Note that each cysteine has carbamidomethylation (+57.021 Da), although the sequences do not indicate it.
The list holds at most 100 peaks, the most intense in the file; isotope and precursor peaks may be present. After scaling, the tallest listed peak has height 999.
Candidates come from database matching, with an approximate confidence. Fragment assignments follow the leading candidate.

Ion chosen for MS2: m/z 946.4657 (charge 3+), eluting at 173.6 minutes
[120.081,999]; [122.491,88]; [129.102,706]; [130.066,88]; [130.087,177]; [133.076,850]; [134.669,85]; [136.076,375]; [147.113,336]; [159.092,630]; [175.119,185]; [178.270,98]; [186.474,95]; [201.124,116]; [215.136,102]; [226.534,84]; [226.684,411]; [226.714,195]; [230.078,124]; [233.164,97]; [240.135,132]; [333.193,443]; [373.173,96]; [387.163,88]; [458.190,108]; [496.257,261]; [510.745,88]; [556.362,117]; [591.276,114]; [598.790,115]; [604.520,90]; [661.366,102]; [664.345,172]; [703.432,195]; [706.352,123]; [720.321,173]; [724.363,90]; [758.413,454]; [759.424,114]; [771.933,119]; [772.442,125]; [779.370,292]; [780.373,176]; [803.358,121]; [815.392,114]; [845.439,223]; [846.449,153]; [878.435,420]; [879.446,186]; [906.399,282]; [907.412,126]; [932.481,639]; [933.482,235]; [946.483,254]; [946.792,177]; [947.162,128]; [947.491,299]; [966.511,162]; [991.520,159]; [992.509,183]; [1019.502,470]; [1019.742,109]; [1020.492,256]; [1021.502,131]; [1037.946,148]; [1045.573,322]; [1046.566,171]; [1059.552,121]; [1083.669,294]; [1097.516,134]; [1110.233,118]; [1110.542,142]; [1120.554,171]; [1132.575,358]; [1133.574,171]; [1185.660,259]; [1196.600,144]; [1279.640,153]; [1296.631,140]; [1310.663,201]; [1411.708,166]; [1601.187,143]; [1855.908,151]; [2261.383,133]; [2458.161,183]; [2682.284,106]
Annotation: 147.113 -> y1, 333.193 -> y2, 496.257 -> y3, 724.363 -> y5, 966.511 -> y7, 1196.600 -> y9, 598.790 -> y9(2+), 1310.663 -> y10, 1411.708 -> y11, 706.352 -> y11(2+), 1059.552 -> y16(2+), 373.173 -> b3, 591.276 -> b5, 720.321 -> b6, 906.399 -> b7, 1019.502 -> b8, 1132.575 -> b9, 1279.640 -> b10, 129.102 -> y1-H2O, 130.087 -> y1-NH3, 240.135 -> b2-H2O, 120.081 -> imm. F, 136.076 -> imm. Y, 159.092 -> imm. W, 1133.574 -> b9 iso1
Candidate sequences:
1. KEDFAEWLLFFTNTENKDIYWK: 99%
Mods: none | Molecular formula: C136H189N29O38 | Calculated monoisotopic mass: 2836.3748 Da | Backbone bonds with an ion: 15 of 21 | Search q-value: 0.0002 | Protein: Calcium uptake protein 2, mitochondrial (MICU2, Q8IYU8) | Protein positions: 280-301 | Observed mass: 2836.375 Da

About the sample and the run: The material is from Homo sapiens. Sample conditions: strain: HEK293T; material: nuclear extract; extract: pull-down with biotinylated G4-containing core promoter DNA; treatment: TMPyP4; dose: 20 µM. Protease for the digest: trypsin. Fragmentation: HCD; instrument: Orbitrap Exploris 480.